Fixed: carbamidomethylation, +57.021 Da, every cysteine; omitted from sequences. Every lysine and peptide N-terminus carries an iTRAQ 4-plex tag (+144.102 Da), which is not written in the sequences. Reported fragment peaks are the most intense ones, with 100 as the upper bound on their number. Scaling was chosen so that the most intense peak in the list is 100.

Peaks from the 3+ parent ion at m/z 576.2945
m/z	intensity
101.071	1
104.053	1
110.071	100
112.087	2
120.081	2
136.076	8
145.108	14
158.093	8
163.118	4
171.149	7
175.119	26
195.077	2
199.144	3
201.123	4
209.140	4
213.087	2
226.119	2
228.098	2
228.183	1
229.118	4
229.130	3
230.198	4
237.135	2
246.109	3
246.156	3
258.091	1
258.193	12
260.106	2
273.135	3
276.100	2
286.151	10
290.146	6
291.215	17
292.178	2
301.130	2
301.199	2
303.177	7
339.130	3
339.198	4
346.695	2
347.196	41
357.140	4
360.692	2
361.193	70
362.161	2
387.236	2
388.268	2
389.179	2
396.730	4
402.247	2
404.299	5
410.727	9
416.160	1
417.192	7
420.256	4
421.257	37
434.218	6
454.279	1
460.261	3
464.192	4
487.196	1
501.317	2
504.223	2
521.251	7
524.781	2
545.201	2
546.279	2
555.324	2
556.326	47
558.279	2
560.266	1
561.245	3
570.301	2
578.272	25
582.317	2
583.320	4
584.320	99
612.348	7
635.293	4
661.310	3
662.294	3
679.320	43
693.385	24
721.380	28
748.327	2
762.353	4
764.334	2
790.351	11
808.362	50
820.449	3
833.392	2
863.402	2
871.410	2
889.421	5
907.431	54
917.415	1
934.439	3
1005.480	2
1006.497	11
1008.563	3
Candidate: IYYHVVETGSMGAR (99%)
Theoretical neutral mass: 1725.8630 Da
Matched intensity: 82%
Bond coverage: 13 of 13
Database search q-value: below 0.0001
Protein match: Transmembrane 9 superfamily member 2 (Tm9sf2, P58021)
Protein's organism: Mus musculus
Residues the ladder does not order: none
Peak assignments: [(110.071, "Imm-H"), (584.320, "b3"), (361.193, "b4^2+"), (907.431, "y9"), (808.362, "y8"), (556.326, "a3"), (679.320, "y7"), (421.257, "b2"), (721.380, "b4"), (175.119, "y1"), (578.272, "y6"), (693.385, "a4"), (145.108, "cleaved tag"), (258.193, "b1"), (1006.497, "y10"), (790.351, "y8-H2O"), (286.151, "y3-NH3"), (410.727, "b5^2+"), (158.093, "y1-NH3"), (136.076, "Imm-Y"), (521.251, "y5"), (171.149, "internal VV-CO"), (417.192, "y4-NH3"), (303.177, "y3"), (434.218, "y4"), (889.421, "y9-H2O"), (464.192, "internal YYH"), (201.123, "internal VE-CO"), (229.118, "internal VE"), (209.140, "internal HV-CO"), (230.198, "a1"), (246.156, "y2"), (246.109, "internal TGS"), (661.310, "y7-H2O"), (662.294, "y7-NH3"), (820.449, "b5"), (199.144, "internal VV"), (273.135, "internal YH-CO"), (561.245, "y6-NH3"), (460.261, "b6^2+"), (229.130, "y2-NH3"), (504.223, "y5-NH3"), (237.135, "internal HV"), (112.087, "Imm-R-NH3"), (301.130, "internal YH"), (228.098, "internal TGS-H2O"), (276.100, "internal GSM"), (260.106, "internal MGA"), (524.781, "b7^2+"), (104.053, "Imm-M"), (560.266, "y6-H2O"), (258.091, "internal GSM-H2O")]

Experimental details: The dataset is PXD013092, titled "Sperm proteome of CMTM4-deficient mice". The biological source of the sample is Mus musculus. Conditions of this sample: material: sperm; itraq mix: Cmtm4 knockout and wild type. Protease used: trypsin. The instrument used was Q Exactive.